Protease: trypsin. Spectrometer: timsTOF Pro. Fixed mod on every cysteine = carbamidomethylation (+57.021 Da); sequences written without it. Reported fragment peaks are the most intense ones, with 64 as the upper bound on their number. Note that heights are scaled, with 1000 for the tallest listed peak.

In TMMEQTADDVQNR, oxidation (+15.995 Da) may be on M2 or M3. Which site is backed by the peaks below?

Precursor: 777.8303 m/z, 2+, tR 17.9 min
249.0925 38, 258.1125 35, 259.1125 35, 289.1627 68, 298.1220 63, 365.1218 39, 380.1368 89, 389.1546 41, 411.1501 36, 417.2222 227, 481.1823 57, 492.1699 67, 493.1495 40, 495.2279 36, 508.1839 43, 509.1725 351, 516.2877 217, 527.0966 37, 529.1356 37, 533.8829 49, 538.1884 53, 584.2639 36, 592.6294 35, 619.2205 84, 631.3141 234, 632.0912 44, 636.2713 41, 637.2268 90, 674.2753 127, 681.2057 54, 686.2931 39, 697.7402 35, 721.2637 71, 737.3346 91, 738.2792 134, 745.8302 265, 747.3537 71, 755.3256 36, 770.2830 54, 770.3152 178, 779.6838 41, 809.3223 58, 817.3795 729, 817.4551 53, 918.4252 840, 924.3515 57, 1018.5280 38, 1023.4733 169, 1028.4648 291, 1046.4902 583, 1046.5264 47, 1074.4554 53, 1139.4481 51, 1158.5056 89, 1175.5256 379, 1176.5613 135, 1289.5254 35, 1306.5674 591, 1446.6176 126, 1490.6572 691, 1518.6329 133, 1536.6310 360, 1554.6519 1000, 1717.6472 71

Localization to M2 is in line with b2 at 249.0925 and y11 at 1306.5674; localization to M3 is not. The location is M2: TM(+15.99)MEQTADDVQNR.

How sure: near certain
What each peak is: 249.0925 is b2, 289.1627 is y2, 380.1368 is b3, 417.2222 is y3, 509.1725 is b4, 516.2877 is y4, 619.2205 is b5-H2O, 631.3141 is y5, 637.2268 is b5, 721.2637 is b6-NH3, 738.2792 is b6, 745.8302 is precursor-CH4SO++, 809.3223 is b7, 817.3795 is y7, 918.4252 is y8, 924.3515 is b8, 1028.4648 is y9-H2O, 1046.4902 is y9, 1158.5056 is y10-NH3, 1175.5256 is y10, 1289.5254 is y11-NH3, 1306.5674 is y11, 1554.6519 is precursor